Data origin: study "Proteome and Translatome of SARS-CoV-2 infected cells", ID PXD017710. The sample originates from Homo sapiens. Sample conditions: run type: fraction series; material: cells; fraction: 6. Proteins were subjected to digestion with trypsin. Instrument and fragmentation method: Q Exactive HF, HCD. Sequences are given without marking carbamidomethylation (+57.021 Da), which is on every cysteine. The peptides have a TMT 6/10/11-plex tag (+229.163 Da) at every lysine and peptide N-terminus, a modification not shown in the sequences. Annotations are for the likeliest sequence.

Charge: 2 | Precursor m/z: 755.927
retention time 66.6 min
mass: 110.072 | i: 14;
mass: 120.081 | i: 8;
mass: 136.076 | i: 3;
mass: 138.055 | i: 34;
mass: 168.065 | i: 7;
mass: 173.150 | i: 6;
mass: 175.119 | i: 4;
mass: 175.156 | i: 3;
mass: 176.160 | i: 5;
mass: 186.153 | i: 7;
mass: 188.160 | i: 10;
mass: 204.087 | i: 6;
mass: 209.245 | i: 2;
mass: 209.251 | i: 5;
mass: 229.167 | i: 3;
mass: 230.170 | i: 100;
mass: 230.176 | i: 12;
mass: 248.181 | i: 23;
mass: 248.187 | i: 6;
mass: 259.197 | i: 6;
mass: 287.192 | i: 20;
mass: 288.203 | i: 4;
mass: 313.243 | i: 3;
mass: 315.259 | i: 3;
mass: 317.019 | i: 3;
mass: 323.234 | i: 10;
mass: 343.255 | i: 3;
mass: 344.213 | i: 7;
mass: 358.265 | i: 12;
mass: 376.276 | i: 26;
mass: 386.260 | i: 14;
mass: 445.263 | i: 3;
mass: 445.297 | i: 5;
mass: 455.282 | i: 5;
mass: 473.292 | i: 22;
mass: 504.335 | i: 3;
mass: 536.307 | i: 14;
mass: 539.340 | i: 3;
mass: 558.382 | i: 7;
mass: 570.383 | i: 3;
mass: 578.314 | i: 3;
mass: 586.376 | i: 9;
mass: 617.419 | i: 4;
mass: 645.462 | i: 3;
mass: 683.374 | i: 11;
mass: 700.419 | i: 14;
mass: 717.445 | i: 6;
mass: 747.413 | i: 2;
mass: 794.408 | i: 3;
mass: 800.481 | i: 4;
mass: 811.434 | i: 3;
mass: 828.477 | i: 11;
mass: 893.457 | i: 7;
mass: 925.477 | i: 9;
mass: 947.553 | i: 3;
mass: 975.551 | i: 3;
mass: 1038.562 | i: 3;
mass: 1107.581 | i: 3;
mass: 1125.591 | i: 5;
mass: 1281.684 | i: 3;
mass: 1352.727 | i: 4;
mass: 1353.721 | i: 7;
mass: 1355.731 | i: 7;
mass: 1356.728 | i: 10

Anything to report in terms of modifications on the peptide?
No, none to report.

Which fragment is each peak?
y(1): 376.276
y(2): 536.307
y(3): 683.374
y(4): 811.434
y(5): 925.477
y(6): 1038.562
y(7): 1125.591
b(1): 287.192
b(2): 386.260
b(3): 473.292
b(4): 586.376
b(5): 700.419
b(6): 828.477
b(7): 975.551
y(4)-NH3: 794.408
y(7)-H2O: 1107.581
b(3)-H2O: 455.282
a(1): 259.197
a(2): 358.265
a(3): 445.297
a(4): 558.382
a(6): 800.481
a(7): 947.553
precursor-NH3^2: 747.413
immonium F: 120.081
tag ion: 230.170

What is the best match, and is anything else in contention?
GVSINQFCK, probability 0.99